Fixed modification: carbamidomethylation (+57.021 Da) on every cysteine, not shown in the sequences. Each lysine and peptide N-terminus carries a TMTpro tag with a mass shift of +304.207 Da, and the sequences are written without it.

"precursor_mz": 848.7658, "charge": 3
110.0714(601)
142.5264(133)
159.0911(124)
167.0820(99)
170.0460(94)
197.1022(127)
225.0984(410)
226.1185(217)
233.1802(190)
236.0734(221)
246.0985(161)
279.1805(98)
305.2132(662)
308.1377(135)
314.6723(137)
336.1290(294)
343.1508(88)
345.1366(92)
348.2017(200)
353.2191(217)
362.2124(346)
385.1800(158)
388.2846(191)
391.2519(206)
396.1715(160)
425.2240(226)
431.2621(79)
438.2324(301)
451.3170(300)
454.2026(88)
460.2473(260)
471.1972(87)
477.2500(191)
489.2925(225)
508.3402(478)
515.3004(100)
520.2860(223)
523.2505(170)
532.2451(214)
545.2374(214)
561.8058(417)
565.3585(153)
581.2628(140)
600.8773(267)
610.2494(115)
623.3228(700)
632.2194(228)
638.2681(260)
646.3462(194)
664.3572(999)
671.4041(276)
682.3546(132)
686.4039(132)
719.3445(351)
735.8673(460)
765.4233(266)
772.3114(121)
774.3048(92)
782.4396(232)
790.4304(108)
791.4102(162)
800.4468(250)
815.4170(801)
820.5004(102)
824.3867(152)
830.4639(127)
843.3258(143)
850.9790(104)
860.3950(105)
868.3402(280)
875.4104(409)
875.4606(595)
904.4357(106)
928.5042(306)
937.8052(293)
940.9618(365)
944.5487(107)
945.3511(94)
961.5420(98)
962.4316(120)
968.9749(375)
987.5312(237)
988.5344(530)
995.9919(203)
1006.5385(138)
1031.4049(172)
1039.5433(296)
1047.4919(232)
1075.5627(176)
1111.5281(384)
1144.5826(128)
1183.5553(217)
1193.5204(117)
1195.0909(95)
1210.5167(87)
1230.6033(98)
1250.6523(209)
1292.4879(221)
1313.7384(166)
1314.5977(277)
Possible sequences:
1) GSSQPNLSTSHSEQEYGK (0.99)
PTMs: only the fixed ones
Chemical formula: C95[13C]14H172N26[15N]4O39
Mass error: +0.3 ppm
Source protein: Epsin-2 (EPN2, O95208)
Position in protein: 171-188
Organism: Homo sapiens
Neutral mass: 2543.276 Da
Stretches of unproven order: G1-Q4, P5-N6, T9-H11, S12-E13
Peak assignments: 110.0714: H immonium | 305.2132: intact tag | 431.2621: b2-H2O | 451.3170: y1 | 508.3402: y2 | 646.3462: b4-H2O | 664.3572: b4 | 671.4041: y3 | 735.8673: b12-NH3²⁺ | 782.4396: y4-H2O | 800.4468: y4 | 875.4606: b6 | 928.5042: y5 | 940.9618: y14²⁺ | 988.5344: b7 | 995.9919: y15-H2O²⁺ | 1039.5433: y6-H2O | 1047.4919: b17²⁺ | 1075.5627: b8 | 1144.5826: y7

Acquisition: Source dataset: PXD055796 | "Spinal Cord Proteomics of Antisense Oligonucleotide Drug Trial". Organism(s): Homo sapiens. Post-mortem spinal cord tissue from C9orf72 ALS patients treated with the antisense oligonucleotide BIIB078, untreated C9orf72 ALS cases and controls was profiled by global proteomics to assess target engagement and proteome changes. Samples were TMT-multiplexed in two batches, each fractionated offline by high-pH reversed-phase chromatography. Experimental condition: run type: fraction series; material: spinal cord tissue; extract: high-pH reversed-phase peptide fraction; fraction: 62. The protease here was trypsin. Instrument = Orbitrap Astral; fragmentation = HCD.